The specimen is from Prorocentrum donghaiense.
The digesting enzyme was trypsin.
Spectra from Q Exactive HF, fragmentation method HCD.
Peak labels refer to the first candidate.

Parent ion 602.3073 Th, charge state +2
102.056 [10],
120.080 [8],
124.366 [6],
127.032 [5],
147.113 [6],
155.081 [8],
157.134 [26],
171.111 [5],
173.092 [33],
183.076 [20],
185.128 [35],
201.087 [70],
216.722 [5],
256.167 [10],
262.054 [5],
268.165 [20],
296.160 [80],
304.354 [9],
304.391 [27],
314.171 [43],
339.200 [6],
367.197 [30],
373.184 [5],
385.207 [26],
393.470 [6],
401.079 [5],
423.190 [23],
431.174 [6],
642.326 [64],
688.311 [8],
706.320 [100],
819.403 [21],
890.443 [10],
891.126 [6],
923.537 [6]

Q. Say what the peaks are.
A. y1 +K = 147.113, y3 +M[Oxidation]E = 423.190, y5 +PW = 706.320, y6 +L = 819.403, y7 +A = 890.443, b2 +EA = 201.087, b3 +L = 314.171, b4 +A = 385.207, y5-CH4SO = 642.326, y5-H2O = 688.311, b2-H2O = 183.076, b3-H2O = 296.160, b4-H2O = 367.197, a1 = 102.056, a2 = 173.092, internal AL-CO = 157.134, internal AL = 185.128, internal ALA = 256.167, internal PWM[Oxidation] = 431.174

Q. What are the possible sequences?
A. EALALPWM[Oxidation]EK
Estimated probability: 99%

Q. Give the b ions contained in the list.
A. b2, b3 and b4.

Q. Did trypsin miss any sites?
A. There are none.